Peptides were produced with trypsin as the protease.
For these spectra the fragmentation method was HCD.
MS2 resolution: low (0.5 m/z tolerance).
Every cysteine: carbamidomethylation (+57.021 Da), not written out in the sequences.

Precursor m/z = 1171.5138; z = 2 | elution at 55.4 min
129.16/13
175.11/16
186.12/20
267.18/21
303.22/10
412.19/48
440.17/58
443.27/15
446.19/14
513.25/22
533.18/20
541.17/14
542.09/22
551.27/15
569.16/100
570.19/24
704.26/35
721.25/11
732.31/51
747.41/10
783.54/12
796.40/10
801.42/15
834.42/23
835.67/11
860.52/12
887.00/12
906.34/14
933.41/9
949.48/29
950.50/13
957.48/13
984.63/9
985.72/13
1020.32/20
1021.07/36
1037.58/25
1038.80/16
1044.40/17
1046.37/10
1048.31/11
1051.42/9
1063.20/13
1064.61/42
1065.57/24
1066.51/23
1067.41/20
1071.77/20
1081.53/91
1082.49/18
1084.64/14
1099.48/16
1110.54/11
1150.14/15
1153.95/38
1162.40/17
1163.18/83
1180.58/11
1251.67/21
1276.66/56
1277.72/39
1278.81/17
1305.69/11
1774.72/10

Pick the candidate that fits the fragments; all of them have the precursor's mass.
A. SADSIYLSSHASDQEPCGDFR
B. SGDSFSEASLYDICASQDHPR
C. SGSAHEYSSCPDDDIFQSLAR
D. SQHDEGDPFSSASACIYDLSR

C = SGSAHEYSSCPDDDIFQSLAR. Matched b and y ions stand at 4 for A, 3 for B, 19 for C and 3 for D.

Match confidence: 0.90
Peak labels:
- y1, 175.11
- b4, 303.22
- a5, 412.19
- b5, 440.17
- y4, 446.19
- a6, 541.17
- b6-H2O, 551.27
- b6, 569.16
- b6+i, 570.19
- a7 or y6-NH3, 704.26
- y6, 721.25
- b7, 732.31
- b8-H2O, 801.42
- y7, 834.42
- b9, 906.34
- y8, 949.48
- y8+i, 950.50
- b10-H2O, 1048.31
- y9, 1064.61
- y9+i, 1065.57
- b20(2+), 1084.64
- y19(2+), 1099.48
- precursor-H2O(2+), 1162.40
- y11, 1276.66
- y11+i, 1277.72